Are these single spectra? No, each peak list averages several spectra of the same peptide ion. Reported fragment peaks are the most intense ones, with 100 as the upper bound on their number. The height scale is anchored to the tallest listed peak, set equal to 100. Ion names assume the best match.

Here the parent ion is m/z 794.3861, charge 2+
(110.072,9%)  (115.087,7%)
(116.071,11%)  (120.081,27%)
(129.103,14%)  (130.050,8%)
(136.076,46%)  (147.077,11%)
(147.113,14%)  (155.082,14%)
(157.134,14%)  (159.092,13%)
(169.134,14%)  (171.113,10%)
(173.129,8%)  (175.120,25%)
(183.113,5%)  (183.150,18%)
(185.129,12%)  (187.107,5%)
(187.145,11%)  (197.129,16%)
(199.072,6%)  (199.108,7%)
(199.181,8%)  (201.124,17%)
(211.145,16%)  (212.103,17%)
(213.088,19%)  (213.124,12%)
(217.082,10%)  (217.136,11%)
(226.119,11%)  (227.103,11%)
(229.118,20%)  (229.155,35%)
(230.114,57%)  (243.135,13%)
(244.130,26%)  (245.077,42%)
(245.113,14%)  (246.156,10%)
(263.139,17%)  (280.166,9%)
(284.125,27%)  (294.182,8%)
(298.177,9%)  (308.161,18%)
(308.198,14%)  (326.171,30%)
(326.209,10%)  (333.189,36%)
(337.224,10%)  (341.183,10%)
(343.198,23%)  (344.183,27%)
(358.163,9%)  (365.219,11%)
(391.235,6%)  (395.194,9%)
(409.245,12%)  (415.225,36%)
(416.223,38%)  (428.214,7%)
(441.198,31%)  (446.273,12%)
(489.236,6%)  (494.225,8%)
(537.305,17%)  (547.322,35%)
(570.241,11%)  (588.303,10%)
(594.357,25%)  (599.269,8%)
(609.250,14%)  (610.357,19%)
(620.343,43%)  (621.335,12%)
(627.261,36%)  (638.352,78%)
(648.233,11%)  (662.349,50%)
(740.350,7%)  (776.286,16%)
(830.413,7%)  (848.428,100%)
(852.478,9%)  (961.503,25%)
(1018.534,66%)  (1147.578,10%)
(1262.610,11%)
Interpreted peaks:
175.120 → y1+ +R
246.156 → y2+ +A
333.189 → y3+ +S
446.273 → y4+ +L
547.322 → y5+ +T
662.349 → y6+ +D
848.428 → y7+ +W
1018.534 → y9+ +GL
1147.578 → y10+ +E
1262.610 → y11+ +D
213.088 → b2+ +E(-18.01)T
326.171 → b3+ +I
441.198 → b4+ +D
570.241 → b5+ +E
627.261 → b6+ +G
740.350 → b7+ +L
830.413 → y7-H2O+
308.161 → b3-H2O+
609.250 → b6-H2O+
298.177 → a3+
599.269 → a6+
358.163 → internal IDE
159.092 → Imm-W
First choice: E(-18.01)TIDEGLWDTLSAR
Confidence: 99%
Calculated mass: 1586.7577 Da
Explained intensity: 33%
Cleavages seen: 12 of 13
Species: Escherichia coli
Order not fixed by the main ion series: E1-T2

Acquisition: The analysed material came from Escherichia coli. Fragmentation: HCD.